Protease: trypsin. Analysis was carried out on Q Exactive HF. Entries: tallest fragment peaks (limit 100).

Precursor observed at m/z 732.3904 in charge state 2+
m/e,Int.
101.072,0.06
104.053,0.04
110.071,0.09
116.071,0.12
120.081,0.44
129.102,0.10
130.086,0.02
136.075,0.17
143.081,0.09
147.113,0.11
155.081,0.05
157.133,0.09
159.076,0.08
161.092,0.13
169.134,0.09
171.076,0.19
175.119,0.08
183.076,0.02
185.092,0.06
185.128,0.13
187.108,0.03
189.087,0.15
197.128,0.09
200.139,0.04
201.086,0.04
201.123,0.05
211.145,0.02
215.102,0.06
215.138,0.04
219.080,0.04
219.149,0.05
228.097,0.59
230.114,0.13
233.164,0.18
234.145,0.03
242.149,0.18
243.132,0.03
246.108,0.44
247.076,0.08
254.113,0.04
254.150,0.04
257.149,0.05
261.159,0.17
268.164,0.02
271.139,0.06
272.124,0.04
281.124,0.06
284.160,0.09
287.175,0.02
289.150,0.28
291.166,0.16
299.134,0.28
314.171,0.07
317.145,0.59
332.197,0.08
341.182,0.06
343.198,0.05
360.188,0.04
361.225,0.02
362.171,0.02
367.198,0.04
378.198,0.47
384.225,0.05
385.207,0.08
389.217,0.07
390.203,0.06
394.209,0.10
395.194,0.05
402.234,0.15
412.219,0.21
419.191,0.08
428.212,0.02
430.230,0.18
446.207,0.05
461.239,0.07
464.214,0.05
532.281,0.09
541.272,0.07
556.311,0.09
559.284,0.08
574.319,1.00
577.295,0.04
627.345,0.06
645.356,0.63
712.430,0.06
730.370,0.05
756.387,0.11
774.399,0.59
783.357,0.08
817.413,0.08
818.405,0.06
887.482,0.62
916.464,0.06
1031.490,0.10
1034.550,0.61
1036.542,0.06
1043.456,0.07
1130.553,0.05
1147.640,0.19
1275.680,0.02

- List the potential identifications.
  1. STGALFLEAPVSGSK: 0.99

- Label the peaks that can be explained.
  immonium F = 120.081, y1-H2O = 129.102, y1-NH3 = 130.086, y1 = 147.113, AL-CO internal = 157.133, TG internal = 159.076, a2 = 161.092, PV-CO internal = 169.134, b2-H2O = 171.076, EA-H2O internal = 183.076, AL internal = 185.128, VS internal = 187.108, b2 = 189.087, PV internal = 197.128, EA internal = 201.086, LE-CO internal = 215.138, b3-H2O = 228.097, TGA internal = 230.114, LF-CO internal = 233.164, y2 = 234.145, GAL internal = 242.149, LE internal = 243.132, b3 = 246.108, LF internal = 261.159, APV internal = 268.164, PVS internal = 284.160, a4 = 289.150, y3 = 291.166, b4-H2O = 299.134, LEA internal = 314.171, b4 = 317.145, ALF internal = 332.197, PVSG internal = 341.182, TGAL internal = 343.198, y4-H2O = 360.188, y4 = 378.198, GALF internal = 389.217, FLE internal = 390.203, a5 = 402.234, b5-H2O = 412.219, PVSGS internal = 428.212, b5 = 430.230, FLEA internal = 461.239, y6-H2O = 556.311, b6-H2O = 559.284, y6 = 574.319, b6 = 577.295, y7-H2O = 627.345, y7 = 645.356, y8-H2O = 756.387, y8 = 774.399, y9 = 887.482, y10 = 1034.550, y11 = 1147.640

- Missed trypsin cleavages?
  No missed sites.